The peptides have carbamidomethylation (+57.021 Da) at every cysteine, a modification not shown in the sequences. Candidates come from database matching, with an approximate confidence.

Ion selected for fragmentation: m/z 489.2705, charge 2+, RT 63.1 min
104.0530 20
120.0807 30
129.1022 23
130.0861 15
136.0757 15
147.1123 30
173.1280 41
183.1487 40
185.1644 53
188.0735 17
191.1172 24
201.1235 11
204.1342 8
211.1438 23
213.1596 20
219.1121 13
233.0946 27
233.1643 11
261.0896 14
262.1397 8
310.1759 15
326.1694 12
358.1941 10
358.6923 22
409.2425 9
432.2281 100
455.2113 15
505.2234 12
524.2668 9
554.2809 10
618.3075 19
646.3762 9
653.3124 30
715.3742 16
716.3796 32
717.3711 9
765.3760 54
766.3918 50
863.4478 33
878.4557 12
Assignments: 147.11: y1 +K, 262.14: y2 +D, 505.22: y4 +QD, 618.31: y5 +L, 765.38: y6 +F, 878.46: y7 +L, 213.16: b2 +VL, 129.10: y1-H2O, 130.09: y1-NH3, 185.16: a2, 120.08: F immonium
Proposed sequence: VLFLQDDK
Certainty: secure
Also possible: none
Share of listed intensity explained: 30%
Backbone bonds with an ion: 6 of 7
From protein: Uncharacterized protein (MARPO_0465s0001, A0A2R6VYS1)
Position in protein: 215-222
Neutral mass: 976.526 Da

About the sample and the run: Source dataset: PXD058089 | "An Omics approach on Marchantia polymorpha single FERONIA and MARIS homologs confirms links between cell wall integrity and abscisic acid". In terms of species, the sample is from Marchantia polymorpha. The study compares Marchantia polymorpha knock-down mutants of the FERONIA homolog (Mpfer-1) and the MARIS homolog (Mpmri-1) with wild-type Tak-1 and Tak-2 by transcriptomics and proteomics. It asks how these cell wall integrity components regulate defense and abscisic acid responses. Conditions of this sample: run type: fraction series; material: thallus with rhizoids; pooled conditions: Tak-1, Tak-2, Mpfer-1, Mpmri-1; extract: strong cation exchange fractionation; fraction: SCX fraction 7. Protease: trypsin. For these measurements the instrument was Q Exactive Plus and fragmentation was done by HCD.